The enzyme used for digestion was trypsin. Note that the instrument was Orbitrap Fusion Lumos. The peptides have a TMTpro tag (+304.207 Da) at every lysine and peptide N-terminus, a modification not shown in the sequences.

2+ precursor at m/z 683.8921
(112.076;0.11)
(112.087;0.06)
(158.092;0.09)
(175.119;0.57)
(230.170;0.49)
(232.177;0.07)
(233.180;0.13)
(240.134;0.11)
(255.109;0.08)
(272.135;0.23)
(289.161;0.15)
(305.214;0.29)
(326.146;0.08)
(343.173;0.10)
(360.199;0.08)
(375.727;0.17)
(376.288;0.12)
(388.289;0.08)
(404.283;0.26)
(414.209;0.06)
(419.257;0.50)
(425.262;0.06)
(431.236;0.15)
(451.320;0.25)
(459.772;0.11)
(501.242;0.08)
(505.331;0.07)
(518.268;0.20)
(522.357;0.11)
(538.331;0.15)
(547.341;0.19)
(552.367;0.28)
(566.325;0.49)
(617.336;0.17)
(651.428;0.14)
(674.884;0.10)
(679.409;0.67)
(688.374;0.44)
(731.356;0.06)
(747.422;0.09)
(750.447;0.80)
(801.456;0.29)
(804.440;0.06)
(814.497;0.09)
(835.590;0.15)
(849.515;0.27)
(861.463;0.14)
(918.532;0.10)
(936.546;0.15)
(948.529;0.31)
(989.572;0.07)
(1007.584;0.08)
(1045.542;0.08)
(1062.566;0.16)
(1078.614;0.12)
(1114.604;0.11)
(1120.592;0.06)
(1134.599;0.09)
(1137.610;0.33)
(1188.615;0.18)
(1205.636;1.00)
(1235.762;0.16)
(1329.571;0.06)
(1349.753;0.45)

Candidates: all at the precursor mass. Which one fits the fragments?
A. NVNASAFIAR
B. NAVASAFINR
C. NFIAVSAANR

Answer C: NFIAVSAANR. Matched b and y ions: 4 for A, 6 for B and 17 for C.

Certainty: 99%
Interpreted peaks:
112.087	immonium R-NH3
158.092	y1-NH3+
175.119	y1+
272.135	y2-NH3+
289.161	y2+
305.214	tag ion
343.173	y3-NH3+
360.199	y3+
414.209	y4-NH3+
419.257	b1+
431.236	y4+
501.242	y5-NH3+
518.268	y5+
538.331	a2+
566.325	b2+
617.336	y6+
674.884	prec-H2O++
679.409	b3+
688.374	y7+
750.447	b4+
801.456	y8+
849.515	b5+
918.532	b6-H2O+
936.546	b6+
948.529	y9+
989.572	b7-H2O+
1007.584	b7+
1078.614	b8+